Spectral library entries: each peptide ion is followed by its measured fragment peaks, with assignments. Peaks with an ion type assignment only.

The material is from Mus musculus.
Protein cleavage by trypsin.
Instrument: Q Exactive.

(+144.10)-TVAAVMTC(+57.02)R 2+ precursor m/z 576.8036
- 145.109 680 <intact tag>
- 158.092 203 <y1-NH3>
- 175.119 833 <y1>
- 218.161 454 <a1>
- 246.156 648 <b1>
- 318.123 267 <y2-NH3>
- 345.226 268 <b2>
- 416.262 421 <b3>
- 419.170 251 <y3-NH3>
- 487.300 486 <b4>
- 550.211 182 <y4-NH3>
- 567.237 248 <y4>
- 586.367 266 <b5>
- 666.307 306 <y5>
- 737.344 577 <y6>
- 808.381 999 <y7>
- 907.446 900 <y8>
Assignment confidence: confident

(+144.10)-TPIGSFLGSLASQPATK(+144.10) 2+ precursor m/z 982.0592
- 120.081 143 <imm(F)>
- 145.109 210 <intact tag>
- 183.149 205 <int. PI-CO>
- 211.144 68 <int. PI>
- 216.097 35 <int. SQ>
- 218.161 313 <a1>
- 240.134 38 <int. IGS-H2O>
- 246.157 254 <b1>
- 258.144 35 <int. IGS>
- 268.165 76 <int. PIG>
- 270.144 28 <int. PAT>
- 291.215 356 <y1>
- 355.197 64 <int. PIGS>
- 374.252 33 <y2-H2O>
- 392.263 328 <y2>
- 405.213 38 <int. IGSF>
- 428.299 38 <a3>
- 445.288 106 <y3-H2O>
- 456.294 101 <b3>
- 463.299 89 <y3>
- 502.266 41 <int. PIGSF>
- 513.315 60 <b4>
- 542.342 75 <y4-H2O>
- 560.352 999 <y4>
- 582.337 117 <b5-H2O>
- 600.345 57 <b5>
- 615.350 43 <int. PIGSFL>
- 670.398 63 <y5-H2O>
- 671.385 167 <y5-NH3>
- 688.408 39 <y5>
- 719.421 54 <a6>
- 729.404 106 <b6-H2O>
- 747.417 83 <b6>
- 775.443 144 <y6>
- 846.480 106 <y7>
- 860.503 60 <b7>
- 917.521 32 <b8>
- 959.563 47 <y8>
- 986.541 51 <b9-H2O>
- 1004.553 34 <b9>
- 1103.620 90 <y10>
- 1216.702 29 <y11>
Assignment confidence: confident